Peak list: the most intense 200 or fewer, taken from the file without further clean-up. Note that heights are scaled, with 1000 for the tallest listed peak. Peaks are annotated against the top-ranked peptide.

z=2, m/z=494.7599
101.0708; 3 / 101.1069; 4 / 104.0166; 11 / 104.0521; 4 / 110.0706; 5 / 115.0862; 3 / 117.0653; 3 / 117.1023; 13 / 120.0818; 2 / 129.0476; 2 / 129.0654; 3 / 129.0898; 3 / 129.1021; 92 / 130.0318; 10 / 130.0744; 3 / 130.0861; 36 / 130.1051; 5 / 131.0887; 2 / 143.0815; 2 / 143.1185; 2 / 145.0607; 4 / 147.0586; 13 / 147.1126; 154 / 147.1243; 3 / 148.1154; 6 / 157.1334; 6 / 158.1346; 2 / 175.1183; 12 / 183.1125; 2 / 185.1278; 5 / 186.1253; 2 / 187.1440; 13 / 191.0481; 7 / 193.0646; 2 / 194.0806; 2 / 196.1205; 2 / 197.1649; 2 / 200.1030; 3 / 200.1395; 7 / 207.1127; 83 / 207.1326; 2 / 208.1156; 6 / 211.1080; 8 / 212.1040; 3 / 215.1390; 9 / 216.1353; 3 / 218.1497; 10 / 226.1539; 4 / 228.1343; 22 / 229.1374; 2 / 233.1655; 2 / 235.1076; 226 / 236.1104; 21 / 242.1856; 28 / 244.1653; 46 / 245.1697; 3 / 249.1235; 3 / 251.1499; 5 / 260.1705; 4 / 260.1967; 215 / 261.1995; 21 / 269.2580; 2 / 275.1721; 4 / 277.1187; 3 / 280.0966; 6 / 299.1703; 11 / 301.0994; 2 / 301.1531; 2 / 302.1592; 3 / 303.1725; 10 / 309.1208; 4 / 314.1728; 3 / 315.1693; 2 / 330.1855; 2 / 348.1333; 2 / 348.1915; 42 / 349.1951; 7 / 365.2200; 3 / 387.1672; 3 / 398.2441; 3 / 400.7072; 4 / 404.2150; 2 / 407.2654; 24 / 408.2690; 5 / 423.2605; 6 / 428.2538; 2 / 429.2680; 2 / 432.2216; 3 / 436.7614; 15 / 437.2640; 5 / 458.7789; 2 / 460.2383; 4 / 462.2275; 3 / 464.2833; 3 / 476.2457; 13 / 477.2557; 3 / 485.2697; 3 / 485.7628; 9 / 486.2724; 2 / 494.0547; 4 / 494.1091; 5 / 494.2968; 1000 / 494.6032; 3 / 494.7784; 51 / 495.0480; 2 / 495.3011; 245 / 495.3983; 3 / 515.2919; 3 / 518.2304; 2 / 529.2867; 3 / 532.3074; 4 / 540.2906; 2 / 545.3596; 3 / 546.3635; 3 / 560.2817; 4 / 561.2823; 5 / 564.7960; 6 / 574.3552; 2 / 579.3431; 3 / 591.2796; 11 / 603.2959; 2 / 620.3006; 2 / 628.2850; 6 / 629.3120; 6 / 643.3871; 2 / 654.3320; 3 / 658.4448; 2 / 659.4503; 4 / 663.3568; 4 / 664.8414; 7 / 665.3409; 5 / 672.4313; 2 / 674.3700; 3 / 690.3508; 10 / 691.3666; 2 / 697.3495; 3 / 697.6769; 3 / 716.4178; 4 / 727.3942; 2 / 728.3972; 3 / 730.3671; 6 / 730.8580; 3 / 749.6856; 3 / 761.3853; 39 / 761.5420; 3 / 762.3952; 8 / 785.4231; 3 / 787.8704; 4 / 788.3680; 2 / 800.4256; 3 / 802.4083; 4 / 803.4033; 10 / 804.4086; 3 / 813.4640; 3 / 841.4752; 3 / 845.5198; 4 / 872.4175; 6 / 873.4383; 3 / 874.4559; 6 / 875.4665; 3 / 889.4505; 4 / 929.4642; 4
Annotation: 147.1126 y1+ +K; 244.1653 y2+ +P; 460.2383 y4+ +TD; 591.2796 y5+ +M; 690.3508 y6+ +V; 761.3853 y7+ +A; 889.4505 y8+ +Q; 228.1343 b2+ +VQ; 299.1703 b3+ +A; 398.2441 b4+ +V; 529.2867 b5+ +M; 129.1021 y1-H2O+; 130.0861 y1-NH3+; 226.1539 y2-H2O+; 872.4175 y8-NH3+; 211.1080 b2-NH3+; 200.1395 a2+; 485.7628 prec-H2O++; 101.0708 imm(Q); 101.1069 imm(K); 104.0521 imm(M); 131.0887 y1-NH3+ iso1; 148.1154 y1+ iso1; 229.1374 b2+ iso1; 245.1697 y2+ iso1; 762.3952 y7+ iso1
Shortlist: {"VQAVMTDPK": "99%"}
Molecular formula: C42H73N11O14S; Intensity explained: 17%; Backbone bonds with an ion: 7 of 8; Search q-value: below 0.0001; Organism: Akkermansia muciniphila; Observed mass: 987.505 Da; Order taken from the database: T6-D7

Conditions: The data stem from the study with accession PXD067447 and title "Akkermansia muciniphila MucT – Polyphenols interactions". The biological material was derived from Akkermansia muciniphila ATCC BAA-835. The sample: strain: MucT (ATCC BAA-835); material: cells; medium: basal medium; treatment: vehicle control; time: 21 h. Digestion protease: trypsin. MS2 spectra: HCD, acquired on Orbitrap Exploris 480.